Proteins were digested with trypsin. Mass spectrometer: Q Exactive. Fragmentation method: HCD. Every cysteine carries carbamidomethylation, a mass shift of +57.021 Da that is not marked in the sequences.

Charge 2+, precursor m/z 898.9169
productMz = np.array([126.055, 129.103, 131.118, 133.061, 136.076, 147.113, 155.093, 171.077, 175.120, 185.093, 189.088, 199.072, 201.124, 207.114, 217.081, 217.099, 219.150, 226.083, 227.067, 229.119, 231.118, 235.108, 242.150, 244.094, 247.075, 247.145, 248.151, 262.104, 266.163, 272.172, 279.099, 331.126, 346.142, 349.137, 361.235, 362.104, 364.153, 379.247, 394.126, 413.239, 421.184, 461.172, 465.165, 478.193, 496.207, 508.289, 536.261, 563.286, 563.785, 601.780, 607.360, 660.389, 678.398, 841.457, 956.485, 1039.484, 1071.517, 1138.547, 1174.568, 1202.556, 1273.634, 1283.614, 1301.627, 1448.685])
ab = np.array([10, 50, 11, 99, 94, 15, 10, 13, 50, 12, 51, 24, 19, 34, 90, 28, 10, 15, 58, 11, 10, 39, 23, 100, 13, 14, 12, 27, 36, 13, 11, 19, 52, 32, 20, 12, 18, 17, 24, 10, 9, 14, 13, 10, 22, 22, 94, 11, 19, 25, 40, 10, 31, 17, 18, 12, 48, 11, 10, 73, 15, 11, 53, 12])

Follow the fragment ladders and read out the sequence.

The precursor ion (m/z 898.9169, charge 2+) has a neutral mass of 1795.819 Da.

From the C-terminus, the y series, with water plus one proton (19.018) as its origin:
y1 133.061: +114.043 = N
y2 262.104: +129.043 = E
y3 349.137: +87.033 = S
y4 496.207: +147.070 = F
Remainder from the last y ion to MH+: 1300.62 = an open gap

Beginning at a proton (1.007), read the b ions from the N-terminus:
b2 266.163: +265.156 = a gap that fits H + K (order open)
b3 379.247: +113.084 = L/I
b4 508.289: +129.042 = E
b5 607.360: +99.071 = V
b6 678.398: +71.038 = A
b7 841.457: +163.059 = Y
b8 956.485: +115.028 = D
b9 1071.517: +115.032 = D
b10 1202.556: +131.039 = M
b11 1301.627: +99.071 = V
b12 1448.685: +147.058 = F
The gap from the last b ion to the whole peptide (MH+, less water) is 330.13, which corresponds to an open gap

Reading, N- to C-terminus: [265.156 Da]LEVAYDDMVFSEN (unresolved stretches are given as masses). I and L are not distinguished.

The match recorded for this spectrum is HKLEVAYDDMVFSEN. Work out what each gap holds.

- HK: calculated 265.154, observed 265.156
Peptide mass: 1795.809 Da (calculated).

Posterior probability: 0.99
Marked peaks:
133.061 → y(1)
262.104 → y(2)
349.137 → y(3)
496.207 → y(4)
266.163 → b(2)
379.247 → b(3)
508.289 → b(4)
607.360 → b(5)
678.398 → b(6)
841.457 → b(7)
956.485 → b(8)
1071.517 → b(9)
536.261 → b(9)²⁺
1202.556 → b(10)
601.780 → b(10)²⁺
1301.627 → b(11)
1448.685 → b(12)
244.094 → y(2)-H2O
331.126 → y(3)-H2O
478.193 → y(4)-H2O
248.151 → b(2)-H2O
361.235 → b(3)-H2O
660.389 → b(6)-H2O
1283.614 → b(11)-H2O
1174.568 → a(10)
1273.634 → a(11)
189.088 → internal-SE-CO
199.072 → internal-SE-H2O
201.124 → internal-EV-CO
207.114 → internal-AY-CO
217.081 → internal-SE
219.150 → internal-VF-CO
229.119 → internal-EV
231.118 → internal-MV
235.108 → internal-AY
247.075 → internal-DM
247.145 → internal-VF
279.099 → internal-YD
346.142 → internal-DMV
362.104 → internal-DDM
364.153 → internal-FSE
394.126 → internal-YDD
413.239 → internal-LEVA
461.172 → internal-DDMV
465.165 → internal-AYDD
136.076 → Imm-Y